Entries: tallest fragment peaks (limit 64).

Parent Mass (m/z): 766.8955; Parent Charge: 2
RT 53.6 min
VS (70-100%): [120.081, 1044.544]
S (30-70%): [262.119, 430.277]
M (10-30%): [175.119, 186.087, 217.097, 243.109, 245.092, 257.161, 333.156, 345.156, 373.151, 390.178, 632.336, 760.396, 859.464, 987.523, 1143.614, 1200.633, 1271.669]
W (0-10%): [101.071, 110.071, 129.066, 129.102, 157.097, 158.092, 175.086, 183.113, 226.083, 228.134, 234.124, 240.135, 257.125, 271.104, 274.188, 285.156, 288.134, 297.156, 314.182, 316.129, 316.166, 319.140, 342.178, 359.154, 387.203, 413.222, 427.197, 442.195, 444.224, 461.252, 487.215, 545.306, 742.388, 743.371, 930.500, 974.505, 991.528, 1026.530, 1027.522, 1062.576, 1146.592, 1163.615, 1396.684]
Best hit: FNAGVGGAVQSDGVVR
Est. probability: 99%
Backbone bonds with an ion: 13 of 15
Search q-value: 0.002
Neutral mass: 1531.776 Da
Matched peaks:
- imm(Q), 101.071
- imm(F), 120.081
- internal-AG, 129.066
- internal-GV-CO, 129.102
- internal-GV, 157.097
- y1-NH3, 158.092
- y1, 175.119
- internal-NA, 186.087
- internal-VQ, 228.134
- a2, 234.124
- internal-NAG, 243.109
- b2-NH3, 245.092
- y2-NH3, 257.161
- b2, 262.119
- y2, 274.188
- internal-AGVG, 285.156
- b3-NH3, 316.129
- b3, 333.156
- internal-NAGV, 342.178
- internal-SDGV, 359.154
- b4-NH3, 373.151
- b4, 390.178
- y4, 430.277
- y5, 545.306
- y6, 632.336
- y7-H2O, 742.388
- y7-NH3, 743.371
- y7, 760.396
- y8, 859.464
- y9, 930.500
- y10, 987.523
- y11-H2O, 1026.530
- y11-NH3, 1027.522
- y11, 1044.544
- y12, 1143.614
- y13, 1200.633
- y14, 1271.669

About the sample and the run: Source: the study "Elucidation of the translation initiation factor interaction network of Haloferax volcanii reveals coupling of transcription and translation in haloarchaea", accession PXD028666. The sample derives from Haloferax volcanii. Conditions of this sample: material: cytoplasmic extract, nickel affinity eluate; extract: His6-tag co-affinity isolation, tryptic digest. Enzymatic digestion was performed using trypsin. Instrument: LTQ Orbitrap Velos; fragmentation: HCD.